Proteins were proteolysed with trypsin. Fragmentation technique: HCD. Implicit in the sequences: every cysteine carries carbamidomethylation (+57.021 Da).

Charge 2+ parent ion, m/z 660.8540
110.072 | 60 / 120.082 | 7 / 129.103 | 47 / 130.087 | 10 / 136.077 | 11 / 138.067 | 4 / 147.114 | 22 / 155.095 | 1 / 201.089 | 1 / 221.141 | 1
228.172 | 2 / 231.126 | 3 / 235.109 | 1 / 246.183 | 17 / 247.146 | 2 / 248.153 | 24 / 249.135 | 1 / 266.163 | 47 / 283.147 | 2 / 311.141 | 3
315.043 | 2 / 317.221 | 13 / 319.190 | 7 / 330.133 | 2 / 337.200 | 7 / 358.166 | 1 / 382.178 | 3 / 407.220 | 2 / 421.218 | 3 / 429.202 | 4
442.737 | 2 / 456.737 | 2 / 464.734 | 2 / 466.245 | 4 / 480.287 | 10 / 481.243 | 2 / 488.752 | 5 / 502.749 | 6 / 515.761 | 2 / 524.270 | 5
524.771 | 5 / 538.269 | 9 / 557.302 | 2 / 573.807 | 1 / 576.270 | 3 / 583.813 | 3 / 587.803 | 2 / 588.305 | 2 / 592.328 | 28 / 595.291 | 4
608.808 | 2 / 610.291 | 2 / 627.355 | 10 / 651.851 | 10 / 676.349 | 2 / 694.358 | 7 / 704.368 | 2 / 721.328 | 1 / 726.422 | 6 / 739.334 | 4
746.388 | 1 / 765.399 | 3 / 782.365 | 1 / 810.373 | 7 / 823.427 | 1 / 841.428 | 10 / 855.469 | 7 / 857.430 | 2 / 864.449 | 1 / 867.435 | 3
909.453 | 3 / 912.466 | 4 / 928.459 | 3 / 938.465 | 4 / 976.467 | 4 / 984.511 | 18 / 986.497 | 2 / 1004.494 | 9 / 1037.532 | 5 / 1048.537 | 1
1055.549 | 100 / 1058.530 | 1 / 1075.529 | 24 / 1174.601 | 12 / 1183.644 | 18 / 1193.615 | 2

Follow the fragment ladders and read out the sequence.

Precursor at m/z 660.8540 and 2+, hence neutral mass 1319.693 Da.

From a start of water plus a proton (19.018), the y ions read from the C-terminal end:
y1 147.114: +128.096 = K
y2 246.183: +99.069 = V
y3 317.221: +71.038 = A
y4 480.287: +163.066 = Y
y5 627.355: +147.068 = F
y6 726.422: +99.067 = V
y7 855.469: +129.047 = E
y8 984.511: +129.042 = E
y9 1055.549: +71.038 = A
y10 1183.644: +128.095 = K
End of the y ladder to MH+: 137.06 = H

b ladder, read from the N-terminal end, beginning with a proton (1.007):
b2 266.163: +265.156 = possibly H + K
b3 337.200: +71.037 = A
b4 466.245: +129.045 = E
b5 595.291: +129.046 = E
b6 694.358: +99.067 = V
b7 841.428: +147.070 = F
b8 1004.494: +163.066 = Y
b9 1075.529: +71.035 = A
b10 1174.601: +99.072 = V
Mass difference, last b ion to MH+ minus H2O: 128.09 = K

With a calculated mass of 1319.687 Da, HKAEEVFYAVK is the matched peptide.

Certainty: 0.99
Fragment annotation: immonium H = 110.072 | immonium F = 120.082 | y1-H2O = 129.103 | y1-NH3 = 130.087 | immonium Y = 136.077 | y1 = 147.114 | internal AE = 201.089 | y2-H2O = 228.172 | internal YA = 235.109 | y2 = 246.183 | internal VF = 247.146 | b2-H2O = 248.153 | b2-NH3 = 249.135 | b2 = 266.163 | internal FY-CO = 283.147 | internal FY = 311.141 | y3 = 317.221 | b3-H2O = 319.190 | internal AEE = 330.133 | b3 = 337.200 | internal EEV = 358.166 | internal FYA = 382.178 | b7^2 = 421.218 | internal AEEV = 429.202 | b4 = 466.245 | y4 = 480.287 | b8^2 = 502.749 | b9^2 = 538.269 | y10-NH3^2 = 583.813 | b10^2 = 587.803 | b10^2 M+1 = 588.305 | y10^2 = 592.328 | b5 = 595.291 | y5 = 627.355 | parent-H2O^2 = 651.851 | b6-H2O = 676.349 | b6 = 694.358 | y6 = 726.422 | b7 = 841.428 | y7 = 855.469 | y8 = 984.511 | b8 = 1004.494 | y9-H2O = 1037.532 | y9 = 1055.549 | b9 = 1075.529 | b10 = 1174.601 | y10 = 1183.644